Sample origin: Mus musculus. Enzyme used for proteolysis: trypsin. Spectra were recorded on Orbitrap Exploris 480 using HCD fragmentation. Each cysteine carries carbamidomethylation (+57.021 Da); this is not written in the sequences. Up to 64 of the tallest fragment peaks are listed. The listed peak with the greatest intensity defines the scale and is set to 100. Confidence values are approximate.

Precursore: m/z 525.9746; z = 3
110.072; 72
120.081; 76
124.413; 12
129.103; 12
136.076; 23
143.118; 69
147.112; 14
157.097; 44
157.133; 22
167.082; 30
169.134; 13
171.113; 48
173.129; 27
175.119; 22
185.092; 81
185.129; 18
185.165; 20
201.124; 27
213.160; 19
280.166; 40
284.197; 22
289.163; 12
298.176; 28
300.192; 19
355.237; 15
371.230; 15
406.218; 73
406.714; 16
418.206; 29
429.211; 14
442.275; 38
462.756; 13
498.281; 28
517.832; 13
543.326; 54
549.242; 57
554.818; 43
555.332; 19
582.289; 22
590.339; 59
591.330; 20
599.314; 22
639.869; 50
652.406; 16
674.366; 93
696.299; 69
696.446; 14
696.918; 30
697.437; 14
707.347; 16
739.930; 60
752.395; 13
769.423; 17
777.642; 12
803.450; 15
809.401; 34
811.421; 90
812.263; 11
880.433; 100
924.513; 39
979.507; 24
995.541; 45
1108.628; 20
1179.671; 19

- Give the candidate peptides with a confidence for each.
  PSLVALALHMTPGLR
Chance of being right: 99%

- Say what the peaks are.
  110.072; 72 Imm-H
120.081; 76 unknown
124.413; 12 unknown
129.103; 12 unknown
136.076; 23 unknown
143.118; 69 int. VA-CO
147.112; 14 unknown
157.097; 44 a2
157.133; 22 int. AL-CO
167.082; 30 b2-H2O
169.134; 13 unknown
171.113; 48 int. VA
173.129; 27 int. SL-CO
175.119; 22 y1
185.092; 81 b2
185.129; 18 int. AL
185.165; 20 int. LV-CO
201.124; 27 int. SL
213.160; 19 int. LV
280.166; 40 b3-H2O
284.197; 22 int. LVA
289.163; 12 unknown
298.176; 28 b3
300.192; 19 int. SLV
355.237; 15 int. VALA
371.230; 15 int. SLVA
406.218; 73 y7²⁺
406.714; 16 unknown
418.206; 29 unknown
429.211; 14 unknown
442.275; 38 y4
462.756; 13 y8²⁺
498.281; 28 y9²⁺
517.832; 13 unknown
543.326; 54 y5
549.242; 57 unknown
554.818; 43 y10²⁺
555.332; 19 unknown
582.289; 22 unknown
590.339; 59 y11²⁺
591.330; 20 unknown
599.314; 22 unknown
639.869; 50 y12²⁺
652.406; 16 b7
674.366; 93 y6
696.299; 69 unknown
696.446; 14 unknown
696.918; 30 unknown
697.437; 14 unknown
707.347; 16 unknown
739.930; 60 y14²⁺
752.395; 13 unknown
769.423; 17 unknown
777.642; 12 unknown
803.450; 15 unknown
809.401; 34 unknown
811.421; 90 y7
812.263; 11 unknown
880.433; 100 unknown
924.513; 39 y8
979.507; 24 unknown
995.541; 45 y9
1108.628; 20 y10
1179.671; 19 y11

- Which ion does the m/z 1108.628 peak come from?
  m/z 1108.628, ion y10, the last 10 residues (LALHMTPGLR), charge 1+.

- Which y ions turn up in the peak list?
  y1, y4, y5, y6, y7, y8, y9, y10, y11, y12 and y14.